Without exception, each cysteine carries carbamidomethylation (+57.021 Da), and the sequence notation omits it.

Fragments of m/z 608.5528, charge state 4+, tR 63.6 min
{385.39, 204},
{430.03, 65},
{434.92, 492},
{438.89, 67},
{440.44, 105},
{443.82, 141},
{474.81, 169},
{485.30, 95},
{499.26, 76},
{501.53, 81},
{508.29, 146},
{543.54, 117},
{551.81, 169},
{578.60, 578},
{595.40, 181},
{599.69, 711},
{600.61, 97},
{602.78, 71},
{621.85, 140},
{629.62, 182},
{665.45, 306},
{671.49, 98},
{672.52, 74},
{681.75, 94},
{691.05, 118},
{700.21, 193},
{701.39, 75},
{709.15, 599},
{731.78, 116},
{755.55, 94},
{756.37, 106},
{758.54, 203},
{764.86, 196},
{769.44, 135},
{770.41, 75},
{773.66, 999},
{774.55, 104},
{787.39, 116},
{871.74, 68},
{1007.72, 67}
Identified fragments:
y_9++ 485.30
y_12++ 621.85
y_13++ 665.45
y_14++ 709.15
y_15++ 773.66
b_8 787.39
b_9++ 443.82
b_10++ 508.29
b_11++ 551.81
b_12++ 595.40
b_8-H2O 769.44
b_16-H2O++ 758.54
b_15++ or y_22+++ 731.78
b_8-H2O M+1 770.41
Call: HTFSGVASVESSSGEAFHVGKTPI
Assignment confidence: fairly high
Other contenders: none
Chemical formula: C107H163N29O36; Cleavages seen: 6 of 23; Protein match: Alpha-2-HS-glycoprotein (AHSG, P12763); Location: 313-336; Taxon: Bos taurus; Neutral mass: 2430.182 Da; Residues whose order the peaks leave open: H1-S8, S13-E15, A16-I24

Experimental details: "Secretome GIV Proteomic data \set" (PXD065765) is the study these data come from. Biological source: Grouper iridovirus. Recorded for this sample: strain: grouper kidney (GK) cell line; material: culture supernatant (secretome); treatment: Grouper iridovirus infection; dose: MOI 0.1; time: 24 hours post infection; extract: 0.1 µm filtered, 3 kDa concentrated supernatant proteins. The digestion used trypsin. Instrument used: LTQ Orbitrap Velos. Fragmentation used: CID. Fragment masses are of low resolution, good to about 0.5 m/z.